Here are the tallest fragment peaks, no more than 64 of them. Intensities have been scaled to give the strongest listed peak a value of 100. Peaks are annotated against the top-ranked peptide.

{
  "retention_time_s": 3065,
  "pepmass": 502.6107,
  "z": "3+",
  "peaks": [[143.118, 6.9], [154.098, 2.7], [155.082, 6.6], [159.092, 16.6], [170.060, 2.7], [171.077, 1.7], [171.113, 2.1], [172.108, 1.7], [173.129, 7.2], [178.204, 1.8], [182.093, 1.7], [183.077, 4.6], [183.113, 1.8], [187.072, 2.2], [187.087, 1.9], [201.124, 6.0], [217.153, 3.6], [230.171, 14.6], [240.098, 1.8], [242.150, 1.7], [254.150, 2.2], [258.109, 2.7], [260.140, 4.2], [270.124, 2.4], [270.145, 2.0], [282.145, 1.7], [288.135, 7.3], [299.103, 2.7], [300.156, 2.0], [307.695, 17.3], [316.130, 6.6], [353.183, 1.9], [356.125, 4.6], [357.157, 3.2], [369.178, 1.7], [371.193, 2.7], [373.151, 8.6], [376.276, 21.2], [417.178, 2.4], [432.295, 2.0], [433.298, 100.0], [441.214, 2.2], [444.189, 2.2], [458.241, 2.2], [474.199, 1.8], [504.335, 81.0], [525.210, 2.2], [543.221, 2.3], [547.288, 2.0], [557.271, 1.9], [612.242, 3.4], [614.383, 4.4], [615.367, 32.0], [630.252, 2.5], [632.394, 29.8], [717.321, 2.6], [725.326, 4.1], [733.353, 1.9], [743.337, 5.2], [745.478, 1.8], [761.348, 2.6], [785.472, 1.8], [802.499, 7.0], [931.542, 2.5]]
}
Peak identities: 433.298 is y2 | 504.335 is y3 | 615.367 is y4-NH3 | 632.394 is y4 | 376.276 is y1 | 159.092 is immonium W | 230.171 is cleaved tag | 373.151 is int. WEG | 288.135 is int. TW | 173.129 is a2 | 802.499 is y6 | 143.118 is int. GI-CO | 316.130 is int. WE | 201.124 is b2 | 743.337 is b7-H2O | 614.383 is y4-H2O | 260.140 is int. TW-CO | 217.153 is y2++ | 371.193 is b4-H2O | 761.348 is b7 | 931.542 is y7 | 270.124 is int. TW-H2O | 417.178 is int. TWE | 187.072 is int. EG | 171.113 is int. GI | 300.156 is int. EGI | 270.145 is b3-H2O | 733.353 is a7 | 557.271 is b5-H2O | 745.478 is y5 | 785.472 is y6-NH3 | 474.199 is int. TWEG | 183.113 is b2-H2O | 242.150 is int. IQ | 282.145 is int. EGI-H2O
Candidates:
#1 LSSTWEGIQAGK[+229.1629] (prob. 99%)
PTMs: a TMT 6/10/11-plex tag on K12 | Monoisotopic mass: 1504.8088 Da | Precursor mass error: +0.9 ppm | Matched intensity: 81% | Bonds covered: 8 of 11 | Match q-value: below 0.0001 | Protein match: Transaldolase (Taldo1, Q93092) | Residues: 143-154 | Organism: Mus musculus | Order taken from the database: L1-S2, S3-W5

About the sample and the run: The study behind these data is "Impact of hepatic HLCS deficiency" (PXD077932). Sample from Mus musculus. Proteolysis was carried out with trypsin. MS2 spectra: HCD, acquired on Orbitrap Fusion Lumos.